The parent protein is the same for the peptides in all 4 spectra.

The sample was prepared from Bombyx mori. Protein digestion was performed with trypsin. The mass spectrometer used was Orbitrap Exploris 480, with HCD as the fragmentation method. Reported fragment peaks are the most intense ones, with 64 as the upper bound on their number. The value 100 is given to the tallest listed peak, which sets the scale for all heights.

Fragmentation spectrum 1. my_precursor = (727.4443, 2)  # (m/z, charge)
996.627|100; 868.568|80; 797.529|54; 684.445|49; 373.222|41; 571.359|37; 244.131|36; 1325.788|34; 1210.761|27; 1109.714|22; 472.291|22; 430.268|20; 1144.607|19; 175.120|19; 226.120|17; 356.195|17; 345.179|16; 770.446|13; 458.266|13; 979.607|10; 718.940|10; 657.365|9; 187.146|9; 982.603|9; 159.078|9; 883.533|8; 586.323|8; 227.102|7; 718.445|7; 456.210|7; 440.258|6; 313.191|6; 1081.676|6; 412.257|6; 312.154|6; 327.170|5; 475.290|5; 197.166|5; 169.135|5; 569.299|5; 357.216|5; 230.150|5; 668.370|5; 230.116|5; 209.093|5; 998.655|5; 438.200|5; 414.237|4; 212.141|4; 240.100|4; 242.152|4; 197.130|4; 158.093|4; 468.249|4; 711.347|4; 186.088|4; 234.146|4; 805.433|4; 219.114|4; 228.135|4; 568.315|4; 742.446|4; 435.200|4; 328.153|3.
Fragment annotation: 996.627 y9, 868.568 y8, 797.529 y7, 684.445 y6, 373.222 y3, 571.359 y5, 244.131 b2, 1325.788 y12, 1210.761 y11, 1109.714 y10, 472.291 y4, 430.268 a4, 175.120 y1, 226.120 b2-H2O, 356.195 y3-NH3, 345.179 b3, 770.446 b7, 458.266 b4, 979.607 y9-NH3, 657.365 b6, 982.603 b9, 883.533 b8, 586.323 b5, 227.102 b2-NH3, 718.445 p-H2O 2+, 440.258 b4-H2O, 313.191 IQA internal, 1081.676 b10, 327.170 b3-H2O, 169.135 VP-CO internal, 569.299 b5-NH3, 414.237 TIQA internal, 242.152 IQ internal, 197.130 VP internal, 158.093 y1-NH3, 568.315 b5-H2O, 742.446 a7, 328.153 b3-NH3
Putative IDs: {"KDTIQALIVVPTR": "99%"}

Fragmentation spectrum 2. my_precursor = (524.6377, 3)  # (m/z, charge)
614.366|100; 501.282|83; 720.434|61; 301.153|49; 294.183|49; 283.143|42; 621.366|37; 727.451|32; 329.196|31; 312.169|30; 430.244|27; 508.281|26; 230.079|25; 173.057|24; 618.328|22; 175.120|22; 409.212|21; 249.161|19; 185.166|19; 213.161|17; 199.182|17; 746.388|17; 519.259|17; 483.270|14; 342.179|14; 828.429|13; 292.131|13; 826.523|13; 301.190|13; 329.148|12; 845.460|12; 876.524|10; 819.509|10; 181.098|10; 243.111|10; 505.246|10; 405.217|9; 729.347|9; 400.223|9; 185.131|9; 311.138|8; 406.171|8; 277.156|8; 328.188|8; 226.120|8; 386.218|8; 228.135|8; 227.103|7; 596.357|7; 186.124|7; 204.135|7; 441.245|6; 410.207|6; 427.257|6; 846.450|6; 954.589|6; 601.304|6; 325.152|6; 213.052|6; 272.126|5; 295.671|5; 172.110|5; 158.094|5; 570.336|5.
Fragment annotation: 614.366 y6, 501.282 y5, 727.451 y7, 329.196 y3, 312.169 y3-NH3, 430.244 y4, 618.328 b5, 175.120 y1, 249.161 a2, 185.166 VI-CO internal, 213.161 VI internal, 746.388 b6, 519.259 b4, 483.270 y5-H2O, 342.179 QNV internal, 828.429 b7-NH3, 292.131 YQ internal, 826.523 y8, 845.460 b7, 243.111 QN internal, 505.246 YQNV internal, 405.217 b3, 185.131 IA internal, 277.156 b2, 228.135 VQ internal, 596.357 y6-H2O, 441.245 NVQV internal, 954.589 y9, 601.304 b5-NH3, 158.094 y1-NH3
Putative IDs: {"IYQNVQVIIATPGR": "99%"}

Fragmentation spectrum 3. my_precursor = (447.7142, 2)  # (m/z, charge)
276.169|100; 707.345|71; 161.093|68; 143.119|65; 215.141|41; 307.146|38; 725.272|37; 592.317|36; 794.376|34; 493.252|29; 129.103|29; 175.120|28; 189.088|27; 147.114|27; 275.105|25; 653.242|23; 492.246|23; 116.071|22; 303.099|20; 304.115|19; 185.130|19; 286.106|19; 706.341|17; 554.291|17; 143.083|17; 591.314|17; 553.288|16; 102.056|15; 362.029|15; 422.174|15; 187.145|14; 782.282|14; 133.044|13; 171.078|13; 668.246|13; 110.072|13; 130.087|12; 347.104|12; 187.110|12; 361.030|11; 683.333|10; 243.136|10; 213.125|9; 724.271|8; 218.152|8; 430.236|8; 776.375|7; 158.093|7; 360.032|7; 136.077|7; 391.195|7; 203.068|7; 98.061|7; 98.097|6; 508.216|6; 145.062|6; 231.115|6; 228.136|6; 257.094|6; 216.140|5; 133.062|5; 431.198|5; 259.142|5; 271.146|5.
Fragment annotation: 276.169 y2, 161.093 a2, 175.120 y1, 189.088 b2, 492.246 y4, 304.115 b3, 286.106 b3-H2O, 706.341 y6, 591.314 y5, 171.078 b2-H2O, 158.093 y1-NH3, 391.195 y3, 259.142 y2-NH3
Putative IDs: {"TSDVTDTR": "99%"}

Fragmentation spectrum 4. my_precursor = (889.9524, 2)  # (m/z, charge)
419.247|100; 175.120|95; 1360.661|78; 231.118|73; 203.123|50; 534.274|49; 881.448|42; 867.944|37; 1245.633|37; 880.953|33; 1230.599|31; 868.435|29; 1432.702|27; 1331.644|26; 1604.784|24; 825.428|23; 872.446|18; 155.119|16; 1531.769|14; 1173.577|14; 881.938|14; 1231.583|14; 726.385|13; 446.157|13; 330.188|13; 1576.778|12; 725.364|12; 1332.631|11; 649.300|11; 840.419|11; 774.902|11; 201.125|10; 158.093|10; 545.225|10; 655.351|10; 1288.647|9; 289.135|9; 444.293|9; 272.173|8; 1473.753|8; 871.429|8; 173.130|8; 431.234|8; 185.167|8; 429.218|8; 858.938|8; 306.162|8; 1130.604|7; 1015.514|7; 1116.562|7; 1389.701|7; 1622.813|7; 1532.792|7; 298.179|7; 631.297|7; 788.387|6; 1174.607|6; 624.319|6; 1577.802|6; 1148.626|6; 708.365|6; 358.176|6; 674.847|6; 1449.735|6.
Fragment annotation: 419.247 y3, 175.120 y1, 1360.661 b13, 231.118 b2, 203.123 a2, 534.274 y4, 881.448 p-NH3 2+, 1245.633 b12, 880.953 p-H2O 2+, 1230.599 y11-NH3, 1432.702 y13-NH3, 1331.644 y12-NH3, 1604.784 b15, 1531.769 y14-NH3, 1173.577 y10-NH3, 330.188 b3, 725.364 y13 2+, 649.300 y5, 840.419 y15 2+, 774.902 y14 2+, 201.125 VT internal, 158.093 y1-NH3, 289.135 y2-NH3, 1473.753 b14, 173.130 VT-CO internal, 431.234 b4, 306.162 y2, 1130.604 b11, 1015.514 y8-NH3, 1116.562 y9-NH3, 631.297 y5-H2O, 788.387 y6-NH3, 624.319 y11 2+, 674.847 y12 2+, 1449.735 y13
Putative IDs: {"VMVTTGGTNLRDDIMR": "99%"}

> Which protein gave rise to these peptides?
RNA helicase (A0A8R2LZM7).

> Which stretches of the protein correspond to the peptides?
TSDVTDTR (48-55), KDTIQALIVVPTR (123-135), VMVTTGGTNLRDDIMR (156-171), IYQNVQVIIATPGR (172-185).

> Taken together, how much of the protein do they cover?
51 of 441 residues, which is 12%.